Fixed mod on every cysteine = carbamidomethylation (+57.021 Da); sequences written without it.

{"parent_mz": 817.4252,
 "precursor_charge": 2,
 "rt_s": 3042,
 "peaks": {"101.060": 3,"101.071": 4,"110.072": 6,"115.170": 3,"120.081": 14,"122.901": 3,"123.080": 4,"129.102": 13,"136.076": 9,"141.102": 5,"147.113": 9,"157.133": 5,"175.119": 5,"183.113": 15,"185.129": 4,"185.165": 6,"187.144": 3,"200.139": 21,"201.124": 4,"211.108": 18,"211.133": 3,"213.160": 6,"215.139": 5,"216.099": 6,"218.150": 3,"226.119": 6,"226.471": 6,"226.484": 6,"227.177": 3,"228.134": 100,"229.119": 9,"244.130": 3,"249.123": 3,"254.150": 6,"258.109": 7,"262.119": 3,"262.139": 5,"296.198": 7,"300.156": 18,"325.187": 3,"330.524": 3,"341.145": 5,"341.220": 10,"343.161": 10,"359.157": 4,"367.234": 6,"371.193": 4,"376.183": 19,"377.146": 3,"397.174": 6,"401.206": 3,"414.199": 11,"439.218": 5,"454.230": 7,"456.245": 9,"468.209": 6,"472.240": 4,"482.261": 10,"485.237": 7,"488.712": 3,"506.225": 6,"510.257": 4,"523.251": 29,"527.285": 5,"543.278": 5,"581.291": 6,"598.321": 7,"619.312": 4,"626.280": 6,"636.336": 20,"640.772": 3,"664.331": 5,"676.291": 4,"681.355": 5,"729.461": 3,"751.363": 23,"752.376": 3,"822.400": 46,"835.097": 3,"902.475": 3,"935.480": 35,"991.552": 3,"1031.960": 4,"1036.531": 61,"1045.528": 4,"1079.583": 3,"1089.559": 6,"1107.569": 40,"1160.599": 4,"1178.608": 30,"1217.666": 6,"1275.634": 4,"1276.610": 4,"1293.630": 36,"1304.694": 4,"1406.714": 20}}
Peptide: LNLDAATLADIFNDK
Reliability: secure, 99%
Runners-up: n/a
Modifications: none; Precursor error: -0.0 ppm; Intensity explained: 75%; Backbone bonds with an ion: 13 of 14; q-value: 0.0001; Protein: Phosphate-binding protein (pstS, A0ABY3H6U9); Taxon: Streptomyces albidoflavus; Order not shown by the fragments: L1-N2
Fragment matches: y1 (147.113), y2 (262.139), y3 (376.183), y4 (523.251), y5 (636.336), y6 (751.363), y7 (822.400), y8 (935.480), y9 (1036.531), y10 (1107.569), y11 (1178.608), y12 (1293.630), y13 (1406.714), b2 (228.134), b3 (341.220), b4 (456.245), b5 (527.285), b6 (598.321), y1-H2O (129.102), y2-H2O (244.130), y3-NH3 (359.157), y4-NH3 (506.225), y5-NH3 (619.312), y10-H2O (1089.559), y11-H2O (1160.599), y12-H2O (1275.634), y12-NH3 (1276.610), y14-NH3²⁺ (752.376), b2-NH3 (211.108), b4-NH3 (439.218), b5-NH3 (510.257), b6-NH3 (581.291), b7-H2O (681.355), a2 (200.139), int LA-CO (157.133), int LA (185.129), int TL-CO (187.144), int LD-CO (201.124), int TL (215.139), int LD (229.119), int DAA (258.109), int FN (262.119), int LDA (300.156), int NLD (343.161), int LDAA (371.193), int FND (377.146), int TLAD (401.206), int NLDA (414.199), imm F (120.081)

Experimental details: Digestion of the proteins employed trypsin. Fragment spectra were generated by HCD and measured on Orbitrap Exploris 480.